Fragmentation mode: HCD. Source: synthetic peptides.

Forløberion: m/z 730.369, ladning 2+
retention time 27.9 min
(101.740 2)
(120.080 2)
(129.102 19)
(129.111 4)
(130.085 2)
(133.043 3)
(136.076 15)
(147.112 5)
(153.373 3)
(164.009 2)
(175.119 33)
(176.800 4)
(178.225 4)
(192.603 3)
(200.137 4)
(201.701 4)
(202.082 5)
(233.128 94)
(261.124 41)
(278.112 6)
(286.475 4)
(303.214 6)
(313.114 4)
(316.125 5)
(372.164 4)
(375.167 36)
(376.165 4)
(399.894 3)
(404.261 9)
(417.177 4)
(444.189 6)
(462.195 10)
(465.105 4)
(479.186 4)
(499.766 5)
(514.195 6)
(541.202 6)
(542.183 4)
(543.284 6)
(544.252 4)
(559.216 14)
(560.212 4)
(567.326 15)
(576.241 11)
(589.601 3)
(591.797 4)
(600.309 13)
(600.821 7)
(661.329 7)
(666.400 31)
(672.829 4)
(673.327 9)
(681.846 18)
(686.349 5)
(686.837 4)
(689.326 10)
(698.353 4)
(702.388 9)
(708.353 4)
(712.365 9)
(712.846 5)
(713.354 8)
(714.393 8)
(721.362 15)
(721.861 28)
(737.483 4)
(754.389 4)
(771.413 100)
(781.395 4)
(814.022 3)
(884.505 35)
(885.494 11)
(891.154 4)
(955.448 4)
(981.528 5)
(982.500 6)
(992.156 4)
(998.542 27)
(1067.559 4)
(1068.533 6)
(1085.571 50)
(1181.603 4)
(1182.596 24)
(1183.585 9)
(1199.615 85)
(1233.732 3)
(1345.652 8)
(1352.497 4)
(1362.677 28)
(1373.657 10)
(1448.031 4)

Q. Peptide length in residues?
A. Residues: 12.

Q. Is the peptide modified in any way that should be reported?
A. None.

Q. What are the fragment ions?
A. 175.119 [y1+ +R], 303.214 [y2+ +K], 404.261 [y3+ +T], 567.326 [y4+ +Y], 714.393 [y5+ +F], 771.413 [y6+ +G], 884.505 [y7+ +I], 998.542 [y8+ +N], 1085.571 [y9+ +S], 543.284 [y9++], 1199.615 [y10+ +N], 600.309 [y10++], 1362.677 [y11+ +Y], 681.846 [y11++], 261.124 [b2+ +PY], 375.167 [b3+ +N], 462.195 [b4+ +S], 576.241 [b5+ +N], 689.326 [b6+ +I], 754.389 [y6-NH3+], 1067.559 [y9-H2O+], 1181.603 [y10-H2O+], 1182.596 [y10-NH3+], 591.797 [y10-NH3++], 1345.652 [y11-NH3+], 673.327 [y11-NH3++], 444.189 [b4-H2O+], 559.216 [b5-NH3+], 233.128 [a2+], 661.329 [a6+], 721.362 [precursor-H2O++], 721.861 [precursor-NH3++], 202.082 [int. NS], 278.112 [int. YN], 316.125 [int. NSN], 479.186 [int. YNSN], 120.080 [immonium F], 136.076 [immonium Y]

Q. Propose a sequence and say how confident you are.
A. PYNSNIGFYTKR (99%)

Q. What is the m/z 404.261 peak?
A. The annotation at m/z 404.261 is y3+, which stands for the last 3 residues (TKR), charge 1+.

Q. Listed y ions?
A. y1, y2, y3, y4, y5, y6, y7, y8, y9, y10 and y11.